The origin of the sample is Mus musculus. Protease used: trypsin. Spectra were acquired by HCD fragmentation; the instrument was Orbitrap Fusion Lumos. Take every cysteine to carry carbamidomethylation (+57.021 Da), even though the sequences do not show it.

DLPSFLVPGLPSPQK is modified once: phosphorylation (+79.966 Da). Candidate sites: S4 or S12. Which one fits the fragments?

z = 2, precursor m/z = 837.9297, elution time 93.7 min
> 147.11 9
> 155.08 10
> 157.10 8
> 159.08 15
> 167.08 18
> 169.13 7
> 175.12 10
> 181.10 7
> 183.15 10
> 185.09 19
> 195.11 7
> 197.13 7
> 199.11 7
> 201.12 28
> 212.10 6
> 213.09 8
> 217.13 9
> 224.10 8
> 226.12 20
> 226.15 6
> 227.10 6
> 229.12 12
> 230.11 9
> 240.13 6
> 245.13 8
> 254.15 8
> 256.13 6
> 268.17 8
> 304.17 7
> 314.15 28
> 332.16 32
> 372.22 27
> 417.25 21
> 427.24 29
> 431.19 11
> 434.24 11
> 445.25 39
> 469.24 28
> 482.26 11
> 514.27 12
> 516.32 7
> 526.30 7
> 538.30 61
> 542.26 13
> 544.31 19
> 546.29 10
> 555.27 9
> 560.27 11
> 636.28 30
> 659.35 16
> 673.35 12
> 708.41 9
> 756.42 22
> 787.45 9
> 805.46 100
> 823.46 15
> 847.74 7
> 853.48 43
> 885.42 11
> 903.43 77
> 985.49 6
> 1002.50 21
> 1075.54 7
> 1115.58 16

Site: S12. Peptide: DLPSFLVPGLPS[Phospho]PQK. The ions y5 at 636.28, y8 at 903.43 and y9 at 1002.50 fit S12 and not S4.

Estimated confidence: very high, 99%
Labelled peaks:
147.11	y1
155.08	int(PG)
157.10	int(PS-CO)
167.08	int(PS-H2O)
169.13	int(VP-CO)
185.09	int(PS)
197.13	int(VP)
201.12	a2
226.12	int(PQ)
229.12	b2
254.15	int(VPG)
268.17	int(PGL)
314.15	int(PSF-H2O)
332.16	int(PSF)
372.22	y3
445.25	int(LPSF)
538.30	y5-H3PO4
542.26	b5-H2O
544.31	int(PSFLV)
560.27	b5
636.28	y5
673.35	b6
708.41	y7-H3PO4
805.46	y8-H3PO4
885.42	y8-H2O
903.43	y8
985.49	y9-NH3
1002.50	y9
1115.58	y10